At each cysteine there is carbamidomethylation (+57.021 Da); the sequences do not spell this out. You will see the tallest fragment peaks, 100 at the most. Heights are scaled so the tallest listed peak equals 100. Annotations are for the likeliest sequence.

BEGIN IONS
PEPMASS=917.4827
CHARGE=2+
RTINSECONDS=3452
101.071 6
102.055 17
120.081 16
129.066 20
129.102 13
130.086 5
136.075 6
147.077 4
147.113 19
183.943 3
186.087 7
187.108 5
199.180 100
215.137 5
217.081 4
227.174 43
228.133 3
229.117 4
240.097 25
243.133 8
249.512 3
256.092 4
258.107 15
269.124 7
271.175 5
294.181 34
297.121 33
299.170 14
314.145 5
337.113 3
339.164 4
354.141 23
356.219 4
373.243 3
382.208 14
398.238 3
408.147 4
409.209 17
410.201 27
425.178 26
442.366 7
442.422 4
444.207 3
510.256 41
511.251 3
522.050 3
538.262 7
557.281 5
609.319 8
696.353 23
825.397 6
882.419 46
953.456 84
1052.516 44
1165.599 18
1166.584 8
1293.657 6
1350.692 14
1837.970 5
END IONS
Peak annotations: Q immonium 101.071; E immonium 102.055; F immonium 120.081; internal-GA 129.066; y1-H2O 129.102; y1-NH3 130.086; y1 147.113; internal-QG 186.087; internal-SV 187.108; a2 199.180; internal-IE-CO 215.137; internal-ES 217.081; b2 227.174; internal-VAG 228.133; internal-EQ-H2O 240.097; internal-IE 243.133; internal-EQ 258.107; y2 294.181; internal-GGAL 299.170; internal-QGGA 314.145; b3 356.219; y3 409.209; y4 510.256; y5 609.319; y6 696.353; y7 825.397; y8 882.419; y9 953.456; y10 1052.516; y11 1165.599; y13 1293.657; y14 1350.692
Likeliest peptide: LIEQGGALVAGESVTDFK (very strong, 99%)
Formula: C81H132N20O28; Theoretical neutral mass: 1832.9520 Da; Precursor mass error: -0.6 ppm; Share of listed intensity explained: 75%; Bond coverage: 15 of 17; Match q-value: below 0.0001; Source protein: Tyrosine--tRNA ligase (tyrS, A0AA87NVM3); Location: 376-393; Observed mass: 1832.951 Da; Order not shown by the fragments: G6-A7

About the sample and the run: Sample details: material: cell pellet. enzyme=trypsin. Data were collected on Q Exactive.